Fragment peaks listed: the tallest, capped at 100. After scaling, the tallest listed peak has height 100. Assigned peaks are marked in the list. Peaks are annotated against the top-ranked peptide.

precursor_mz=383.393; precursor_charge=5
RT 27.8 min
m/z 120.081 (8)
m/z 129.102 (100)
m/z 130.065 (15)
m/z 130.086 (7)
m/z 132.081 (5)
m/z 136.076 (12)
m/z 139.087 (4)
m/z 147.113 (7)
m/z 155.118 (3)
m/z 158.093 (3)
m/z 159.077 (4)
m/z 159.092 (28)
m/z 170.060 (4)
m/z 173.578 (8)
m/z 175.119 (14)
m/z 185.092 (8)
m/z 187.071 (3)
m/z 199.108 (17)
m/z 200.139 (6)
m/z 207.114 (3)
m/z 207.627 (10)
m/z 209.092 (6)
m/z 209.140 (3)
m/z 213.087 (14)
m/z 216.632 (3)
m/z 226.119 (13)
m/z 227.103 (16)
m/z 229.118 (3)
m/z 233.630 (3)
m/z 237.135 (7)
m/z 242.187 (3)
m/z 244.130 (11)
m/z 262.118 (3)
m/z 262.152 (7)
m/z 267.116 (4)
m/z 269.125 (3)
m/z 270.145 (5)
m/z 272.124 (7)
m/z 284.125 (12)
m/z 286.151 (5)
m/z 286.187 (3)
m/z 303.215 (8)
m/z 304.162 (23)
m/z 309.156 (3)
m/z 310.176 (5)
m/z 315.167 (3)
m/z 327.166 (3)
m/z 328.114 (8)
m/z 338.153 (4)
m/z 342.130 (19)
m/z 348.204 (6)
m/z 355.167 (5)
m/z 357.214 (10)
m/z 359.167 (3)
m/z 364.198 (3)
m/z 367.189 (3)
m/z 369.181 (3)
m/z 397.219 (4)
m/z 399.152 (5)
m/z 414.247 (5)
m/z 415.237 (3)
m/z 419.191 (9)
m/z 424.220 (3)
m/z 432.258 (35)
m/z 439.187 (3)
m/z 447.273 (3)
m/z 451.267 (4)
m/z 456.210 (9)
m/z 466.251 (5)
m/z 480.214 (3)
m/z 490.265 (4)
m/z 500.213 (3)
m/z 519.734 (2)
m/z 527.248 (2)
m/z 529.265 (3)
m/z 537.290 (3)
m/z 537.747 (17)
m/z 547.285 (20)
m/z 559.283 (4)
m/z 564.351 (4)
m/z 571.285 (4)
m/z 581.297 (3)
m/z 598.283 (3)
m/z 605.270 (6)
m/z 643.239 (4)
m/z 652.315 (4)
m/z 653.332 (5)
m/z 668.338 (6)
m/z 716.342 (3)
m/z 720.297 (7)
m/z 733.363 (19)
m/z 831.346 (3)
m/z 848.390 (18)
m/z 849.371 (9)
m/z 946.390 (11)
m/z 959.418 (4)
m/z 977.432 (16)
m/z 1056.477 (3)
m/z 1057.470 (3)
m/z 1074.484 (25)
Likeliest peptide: no peptide assigned

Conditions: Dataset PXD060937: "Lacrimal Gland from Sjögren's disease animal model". The sample derives from Mus musculus. Digest: trypsin. Note that the data were acquired on Orbitrap Fusion ETD with HCD fragmentation.